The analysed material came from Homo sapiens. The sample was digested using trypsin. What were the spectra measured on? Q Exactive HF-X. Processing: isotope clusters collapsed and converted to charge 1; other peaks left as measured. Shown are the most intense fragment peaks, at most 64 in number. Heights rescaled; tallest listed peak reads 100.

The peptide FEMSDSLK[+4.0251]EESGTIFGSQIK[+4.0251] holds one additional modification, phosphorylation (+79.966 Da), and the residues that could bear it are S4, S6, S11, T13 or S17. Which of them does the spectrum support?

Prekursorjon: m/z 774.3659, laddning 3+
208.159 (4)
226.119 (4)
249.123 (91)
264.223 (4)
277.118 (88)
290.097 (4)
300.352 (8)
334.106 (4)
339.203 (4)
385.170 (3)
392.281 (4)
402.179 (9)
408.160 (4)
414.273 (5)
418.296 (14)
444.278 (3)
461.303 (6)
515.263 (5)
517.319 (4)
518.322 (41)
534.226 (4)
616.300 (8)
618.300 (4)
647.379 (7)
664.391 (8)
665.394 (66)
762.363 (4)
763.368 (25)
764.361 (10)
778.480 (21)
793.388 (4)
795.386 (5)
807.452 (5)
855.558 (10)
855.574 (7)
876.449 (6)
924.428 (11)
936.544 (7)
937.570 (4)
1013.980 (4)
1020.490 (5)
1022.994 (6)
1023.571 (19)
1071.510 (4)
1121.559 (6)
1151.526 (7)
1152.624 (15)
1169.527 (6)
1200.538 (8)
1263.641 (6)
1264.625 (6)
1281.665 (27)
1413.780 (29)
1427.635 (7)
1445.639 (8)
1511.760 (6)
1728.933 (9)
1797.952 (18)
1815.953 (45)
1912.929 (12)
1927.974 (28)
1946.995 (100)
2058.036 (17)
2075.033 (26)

Compatible with y5 at 616.300, y6 at 763.368 and b13 at 1445.639: S17. Not compatible: T13. Compatible with y5 at 616.300, y6 at 763.368 and b13 at 1445.639: S17. Not compatible: S11. There is a fit between y5 at 616.300, y6 at 763.368 and b10 at 1200.538 and S17, and none between y5 at 616.300, y6 at 763.368 and b10 at 1200.538 and S6. The site of modification is S17; the peptide is FEMSDSLK[+4.0251]EESGTIFGS[+79.9663]QIK[+4.0251].

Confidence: near certain
Fragment matches: a2 at 249.123 | y2 at 264.223 | b2 at 277.118 | internal SDS at 290.097 | internal MSD at 334.106 | y3 at 392.281 | b3 at 408.160 | y4-H3PO4 at 461.303 | y5-H3PO4 at 518.322 | y5 at 616.300 | y6-H3PO4 at 665.394 | y6 at 763.368 | y7-H3PO4 at 778.480 | y15-H3PO4(2+) at 807.452 | y7 at 876.449 | y9-H3PO4 at 936.544 | y18-H2O(2+) at 1013.980 | y18(2+) at 1022.994 | y10-H3PO4 at 1023.571 | b9 at 1071.510 | y10 at 1121.559 | y11-H3PO4 at 1152.624 | b10 at 1200.538 | y12-H3PO4 at 1281.665 | y13-H3PO4 at 1413.780 | b13-H2O at 1427.635 | b13 at 1445.639 | y13 at 1511.760 | y16-H3PO4 at 1728.933 | y17-H3PO4 at 1815.953 | y18-H3PO4 at 1946.995